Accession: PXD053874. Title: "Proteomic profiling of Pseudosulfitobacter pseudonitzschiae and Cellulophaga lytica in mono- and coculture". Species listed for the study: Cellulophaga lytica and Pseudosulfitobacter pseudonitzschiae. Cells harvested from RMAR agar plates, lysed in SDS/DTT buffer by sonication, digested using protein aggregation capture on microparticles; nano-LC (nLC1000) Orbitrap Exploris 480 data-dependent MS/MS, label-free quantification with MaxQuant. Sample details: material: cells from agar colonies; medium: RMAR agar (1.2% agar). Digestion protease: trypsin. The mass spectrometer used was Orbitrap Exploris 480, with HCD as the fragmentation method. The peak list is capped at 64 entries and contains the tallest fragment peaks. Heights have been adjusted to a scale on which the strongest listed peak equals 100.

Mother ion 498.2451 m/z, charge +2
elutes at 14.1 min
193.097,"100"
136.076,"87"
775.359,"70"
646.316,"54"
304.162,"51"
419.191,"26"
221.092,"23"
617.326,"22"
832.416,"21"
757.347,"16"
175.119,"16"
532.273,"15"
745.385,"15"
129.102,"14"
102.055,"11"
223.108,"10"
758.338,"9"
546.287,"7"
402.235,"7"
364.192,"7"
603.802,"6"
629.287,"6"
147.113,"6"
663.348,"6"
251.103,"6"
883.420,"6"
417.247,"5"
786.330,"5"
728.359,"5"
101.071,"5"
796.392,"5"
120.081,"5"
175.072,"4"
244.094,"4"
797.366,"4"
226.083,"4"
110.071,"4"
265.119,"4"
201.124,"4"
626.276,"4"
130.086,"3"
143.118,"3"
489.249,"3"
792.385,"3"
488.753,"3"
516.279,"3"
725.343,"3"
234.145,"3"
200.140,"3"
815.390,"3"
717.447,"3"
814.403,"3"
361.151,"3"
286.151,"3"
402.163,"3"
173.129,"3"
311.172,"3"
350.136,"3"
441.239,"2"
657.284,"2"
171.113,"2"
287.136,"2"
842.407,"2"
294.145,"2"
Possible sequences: {"YSQAELER": "almost certain"}
PTMs: none
Formula: C42H66N12O16
Theoretical neutral mass: 994.4720 Da
Matched intensity: 38%
Cleavages seen: 7 of 7
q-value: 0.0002
Ions assigned: 101.071 is imm. Q, 102.055 is imm. E, 136.076 is imm. Y, 175.119 is y1, 223.108 is a2, 251.103 is b2, 286.151 is y2-H2O, 287.136 is y2-NH3, 304.162 is y2, 361.151 is b3-H2O, 364.192 is y6-H2O++, 417.247 is y3, 546.287 is y4, 617.326 is y5, 728.359 is y6-NH3, 745.385 is y6, 814.403 is y7-H2O, 815.390 is y7-NH3, 832.416 is y7
Probable second peptide in the scan: GYENIDER (2+, m/z 498.22): 221.092 is b2, 350.136 is b3, 419.191 is y3, 532.273 is y4, 646.316 is y5, 775.359 is y6